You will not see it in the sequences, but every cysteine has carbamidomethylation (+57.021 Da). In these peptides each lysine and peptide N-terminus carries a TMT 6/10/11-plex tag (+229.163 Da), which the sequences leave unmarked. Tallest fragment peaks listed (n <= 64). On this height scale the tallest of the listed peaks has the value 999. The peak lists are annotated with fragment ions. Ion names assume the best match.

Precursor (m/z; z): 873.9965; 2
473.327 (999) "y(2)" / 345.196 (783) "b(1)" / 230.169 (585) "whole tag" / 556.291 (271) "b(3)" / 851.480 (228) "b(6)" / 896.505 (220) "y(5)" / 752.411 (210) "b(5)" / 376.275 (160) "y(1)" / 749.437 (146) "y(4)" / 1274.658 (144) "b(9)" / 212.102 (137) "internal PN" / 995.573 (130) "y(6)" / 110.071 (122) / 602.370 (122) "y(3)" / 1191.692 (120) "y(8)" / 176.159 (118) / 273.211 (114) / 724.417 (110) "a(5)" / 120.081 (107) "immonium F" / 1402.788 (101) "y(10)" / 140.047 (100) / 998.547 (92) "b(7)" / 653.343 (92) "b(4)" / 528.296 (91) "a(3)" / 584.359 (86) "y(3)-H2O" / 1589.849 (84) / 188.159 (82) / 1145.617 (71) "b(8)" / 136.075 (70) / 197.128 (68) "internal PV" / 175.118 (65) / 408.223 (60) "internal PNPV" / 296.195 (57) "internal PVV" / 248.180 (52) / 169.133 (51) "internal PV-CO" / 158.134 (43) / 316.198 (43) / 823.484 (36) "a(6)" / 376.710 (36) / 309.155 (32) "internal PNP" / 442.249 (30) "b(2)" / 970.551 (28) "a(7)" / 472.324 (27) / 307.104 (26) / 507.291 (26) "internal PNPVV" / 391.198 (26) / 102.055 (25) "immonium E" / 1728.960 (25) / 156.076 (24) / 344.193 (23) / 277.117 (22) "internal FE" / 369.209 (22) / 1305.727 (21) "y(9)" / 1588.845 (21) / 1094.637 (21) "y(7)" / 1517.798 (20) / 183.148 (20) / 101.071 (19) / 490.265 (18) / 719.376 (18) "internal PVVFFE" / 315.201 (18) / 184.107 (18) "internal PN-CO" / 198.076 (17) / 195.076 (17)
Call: DPNPVVFFEPK
Match probability: 0.99
PTMs: only the fixed ones
Formula: C78[13C]8H129N15[15N]2O21
Calculated mass: 1745.9758 Da
Precursor error: +1.5 ppm
Bond coverage: 10 of 10
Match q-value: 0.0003
From protein: 3-methyl-2-oxobutanoate dehydrogenase (2-methylpropanoyl-transferring) (NEMVEDRAFT_v1g222088, A7T476)
Precursor neutral mass: 1745.978 Da
Order not shown by the fragments: none

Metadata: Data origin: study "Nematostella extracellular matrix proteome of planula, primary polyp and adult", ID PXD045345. Taxon: Nematostella vectensis. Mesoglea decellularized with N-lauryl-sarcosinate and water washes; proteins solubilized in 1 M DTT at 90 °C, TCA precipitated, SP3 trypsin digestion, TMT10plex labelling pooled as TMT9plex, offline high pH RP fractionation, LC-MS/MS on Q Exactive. Sample conditions: material: decellularized mesoglea (extracellular matrix). Proteins were subjected to digestion with trypsin. Spectra were acquired on Q Exactive.